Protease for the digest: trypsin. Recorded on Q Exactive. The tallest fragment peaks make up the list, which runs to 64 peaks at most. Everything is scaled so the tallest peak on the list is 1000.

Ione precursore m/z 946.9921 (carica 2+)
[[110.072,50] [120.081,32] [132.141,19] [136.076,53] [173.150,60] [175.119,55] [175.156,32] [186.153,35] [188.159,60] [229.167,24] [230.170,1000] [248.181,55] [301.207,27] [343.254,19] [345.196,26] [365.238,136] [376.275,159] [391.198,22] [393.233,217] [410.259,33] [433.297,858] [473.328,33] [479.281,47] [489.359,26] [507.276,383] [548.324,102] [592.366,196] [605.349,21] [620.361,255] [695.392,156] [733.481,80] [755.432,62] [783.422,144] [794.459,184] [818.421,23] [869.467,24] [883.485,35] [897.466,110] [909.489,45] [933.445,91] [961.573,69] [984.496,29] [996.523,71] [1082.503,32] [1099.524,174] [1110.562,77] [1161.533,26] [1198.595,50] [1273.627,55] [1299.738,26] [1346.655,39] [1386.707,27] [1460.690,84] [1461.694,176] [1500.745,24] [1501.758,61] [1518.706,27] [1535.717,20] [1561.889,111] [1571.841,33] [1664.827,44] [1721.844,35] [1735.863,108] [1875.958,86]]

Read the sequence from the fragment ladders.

Converting the precursor at m/z 946.9921 (2+) to neutral mass gives 1891.970 Da.

Start at 19.018 (water plus a proton) and follow the y series from the C-terminus:
y1 376.275: +357.257 = K(+229.16)
y2 433.297: +57.022 = G
y3 548.324: +115.027 = D
y4 695.392: +147.068 = F
y5 794.459: +99.067 = V
y6 909.489: +115.030 = D
y7 996.523: +87.034 = S
y8 1110.562: +114.039 = N
y9 1273.627: +163.065 = Y
y10 1386.707: +113.080 = L/I
y11 1500.745: +114.038 = N
Difference between MH+ and the last y ion: 392.23 = Y with the terminal +229.16

b ions read from the N-terminal end; the starting point is a proton (1.007):
b1 393.233: +392.226 = Y with the terminal +229.16
b2 507.276: +114.043 = N
b3 620.361: +113.085 = L/I
b4 783.422: +163.061 = Y
b5 897.466: +114.044 = N
b6 984.496: +87.030 = S
b7 1099.524: +115.028 = D
b8 1198.595: +99.071 = V
b10 1460.690: +262.095 = perhaps D + F, or M + M (order unknown)
What is left from the last b ion to MH+ less water: 414.28 = perhaps G + K(+229.16) (order unknown)

For the matched peptide, (+229.16)-YNLYNSDVFDGK(+229.16), the calculated mass is 1891.972 Da. These steps cannot tell L from I.

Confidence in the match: 0.99
Peak assignments:
* 120.08 = immonium F
* 136.08 = immonium Y
* 230.17 = cleaved tag
* 365.24 = a1
* 376.28 = y1
* 391.20 = int(NLY)
* 393.23 = b1
* 433.30 = y2
* 479.28 = a2
* 507.28 = b2
* 548.32 = y3
* 592.37 = a3
* 620.36 = b3
* 695.39 = y4
* 755.43 = a4
* 783.42 = b4
* 794.46 = y5
* 869.47 = a5
* 897.47 = b5
* 909.49 = y6
* 984.50 = b6
* 996.52 = y7
* 1082.50 = b7-NH3
* 1099.52 = b7
* 1110.56 = y8
* 1198.60 = b8
* 1273.63 = y9
* 1386.71 = y10
* 1460.69 = b10
* 1500.75 = y11